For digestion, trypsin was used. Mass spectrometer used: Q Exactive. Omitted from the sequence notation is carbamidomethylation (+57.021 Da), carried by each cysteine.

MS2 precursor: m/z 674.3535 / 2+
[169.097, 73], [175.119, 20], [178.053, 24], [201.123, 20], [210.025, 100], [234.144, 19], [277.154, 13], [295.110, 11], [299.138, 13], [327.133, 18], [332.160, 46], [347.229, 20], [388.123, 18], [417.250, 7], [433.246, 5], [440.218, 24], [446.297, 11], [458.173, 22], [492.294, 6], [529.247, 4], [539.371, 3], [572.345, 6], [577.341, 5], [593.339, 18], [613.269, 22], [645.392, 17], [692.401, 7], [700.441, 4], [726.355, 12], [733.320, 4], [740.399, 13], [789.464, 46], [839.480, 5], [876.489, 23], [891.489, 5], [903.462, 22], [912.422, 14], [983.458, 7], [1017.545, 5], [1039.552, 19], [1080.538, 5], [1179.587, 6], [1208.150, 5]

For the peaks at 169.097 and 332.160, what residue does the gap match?
A difference of 163.063 is observed; it matches tyrosine (Y), residue mass 163.063.

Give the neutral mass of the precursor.
(m/z − 1.00728) × 2 = 1346.692 Da.

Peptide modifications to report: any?
No.

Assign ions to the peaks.
234.144 is y2 +SK, 347.229 is y3 +L, 446.297 is y4 +V, 577.341 is y5 +M, 740.399 is y6 +Y, 903.462 is y7 +Y, 169.097 is b2 +PA, 332.160 is b3 +Y, 440.218 is internal-YIY, 458.173 is internal-YYM

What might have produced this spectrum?
PAYIYYMVLSK (99%)

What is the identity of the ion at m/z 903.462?
The peak at m/z 903.462 belongs to y7, i.e. the last 7 residues (YYMVLSK), charge 1+.

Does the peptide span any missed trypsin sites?
None.